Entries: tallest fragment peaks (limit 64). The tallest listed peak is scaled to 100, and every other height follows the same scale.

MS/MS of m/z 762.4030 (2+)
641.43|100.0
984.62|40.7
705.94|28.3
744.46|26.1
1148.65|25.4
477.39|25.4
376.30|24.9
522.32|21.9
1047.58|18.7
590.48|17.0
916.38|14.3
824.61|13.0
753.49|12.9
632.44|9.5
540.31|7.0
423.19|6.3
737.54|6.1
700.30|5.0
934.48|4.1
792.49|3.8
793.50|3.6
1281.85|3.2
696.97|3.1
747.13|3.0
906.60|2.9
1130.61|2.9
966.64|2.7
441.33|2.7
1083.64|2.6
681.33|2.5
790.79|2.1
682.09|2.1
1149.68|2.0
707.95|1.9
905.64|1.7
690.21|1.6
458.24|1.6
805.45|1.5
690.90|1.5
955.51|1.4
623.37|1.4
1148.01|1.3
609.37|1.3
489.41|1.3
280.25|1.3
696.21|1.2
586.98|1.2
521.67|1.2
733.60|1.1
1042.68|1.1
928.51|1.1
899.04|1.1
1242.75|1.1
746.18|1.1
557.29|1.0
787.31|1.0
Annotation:
- 376.30: y1
- 477.39: y2
- 590.48: y3
- 737.54: y4
- 824.61: y5
- 984.62: y6
- 1083.64: y7
- 1281.85: y9
- 641.43: y9^2
- 705.94: y10^2
- 441.33: b4
- 540.31: b5
- 700.30: b6
- 934.48: b8
- 1047.58: b9
- 1148.65: b10
- 966.64: y6-H2O
- 632.44: y9-H2O^2
- 696.97: y10-H2O^2
- 423.19: b4-H2O
- 522.32: b5-H2O
- 916.38: b8-H2O
- 1130.61: b10-H2O
- 753.49: prec-H2O^2
- 1149.68: b10 iso1
Peptide call: (ac)-AEPTVC(cam)SFLTK(tmt) [0.99]
Formula: C65[13C]4H111N14[15N]O21S; Theoretical neutral mass: 1522.7904 Da; Precursor error: +0.7 ppm; Bond coverage: 9 of 10; Protein: Zinc finger CCCH-type antiviral protein 1-like (ZC3HAV1L, Q96H79); Location: 2-12; Species: Homo sapiens

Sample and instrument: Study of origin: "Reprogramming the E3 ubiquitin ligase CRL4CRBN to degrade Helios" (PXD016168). The sample comes from Homo sapiens. Recorded for this sample: run type: fraction series; strain: Jurkat; material: cells; health: T-cell acute lymphoblastic leukemia cell line; time: 4 hours; tmt channels: vehicle (DMSO) x3, ALV1 1 µM, ALV2 1 µM; fraction: 10. The digestion used trypsin. Instrument: Orbitrap Fusion Lumos; fragmentation: CID. MS2 resolution: low (0.5 m/z tolerance).